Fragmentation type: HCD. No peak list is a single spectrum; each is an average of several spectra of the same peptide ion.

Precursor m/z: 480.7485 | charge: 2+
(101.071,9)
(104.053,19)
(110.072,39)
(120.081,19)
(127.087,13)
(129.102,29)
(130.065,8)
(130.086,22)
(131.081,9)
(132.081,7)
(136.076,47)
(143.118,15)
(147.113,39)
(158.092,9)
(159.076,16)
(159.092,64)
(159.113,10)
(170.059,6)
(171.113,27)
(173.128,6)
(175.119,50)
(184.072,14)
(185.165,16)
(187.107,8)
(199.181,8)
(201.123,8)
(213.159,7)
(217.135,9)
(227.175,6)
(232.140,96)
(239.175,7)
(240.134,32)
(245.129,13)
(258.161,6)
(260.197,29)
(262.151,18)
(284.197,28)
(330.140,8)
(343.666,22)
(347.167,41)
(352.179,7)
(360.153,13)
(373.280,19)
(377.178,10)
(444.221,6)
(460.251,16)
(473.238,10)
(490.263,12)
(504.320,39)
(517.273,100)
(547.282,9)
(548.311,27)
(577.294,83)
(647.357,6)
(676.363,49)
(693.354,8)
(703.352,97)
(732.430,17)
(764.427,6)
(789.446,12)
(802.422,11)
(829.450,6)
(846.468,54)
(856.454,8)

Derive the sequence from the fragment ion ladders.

For the precursor at m/z 480.7485 in charge state 2+, the neutral mass is 959.482 Da.

y series, read from the C-terminus, starting from water plus a proton (19.018):
y1 175.119: +156.101 = R
y2 232.140: +57.021 = G
y3 347.167: +115.027 = possibly D
y4 460.251: +113.084 = L/I
y5 517.273: +57.022 = G
y6 703.352: +186.079 = W
y7 802.422: +99.070 = V
Delta mass, final y ion to intact peptide (MH+): 158.07 = a gap, perhaps A + S, or G + T

b ladder, read from the N-terminal end, beginning with a proton (1.007):
b2 159.076: +158.069 = a gap, perhaps A + S, or G + T
b4 444.221: +285.145 = a gap, perhaps E + R, or V + W

Reading, N- to C-terminus: [158.069]VWGL[115.027]GR (unresolved stretches are given as masses). L is written for L/I.

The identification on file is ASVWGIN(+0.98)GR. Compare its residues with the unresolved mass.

- AS: calculated 158.069, observed 158.069
- N(+0.98): calculated 115.027, observed 115.027
The peptide's calculated mass is 959.482 Da.

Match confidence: confident
Explained peaks:
| m/z | ion |
|---|---|
| 517.273 | y5 |
| 703.352 | y6 |
| 232.140 | y2 |
| 159.092 | W immonium |
| 175.119 | y1 |
| 347.167 | y3 |
| 240.134 | b3-H2O |
| 343.666 | y6-NH3++ |
| 159.076 | b2 |
| 460.251 | y4 |
| 802.422 | y7 |
| 131.081 | a2 |
| 158.092 | y1-NH3 |
| 330.140 | y3-NH3 |
| 352.179 | y6++ |
| 444.221 | b4 |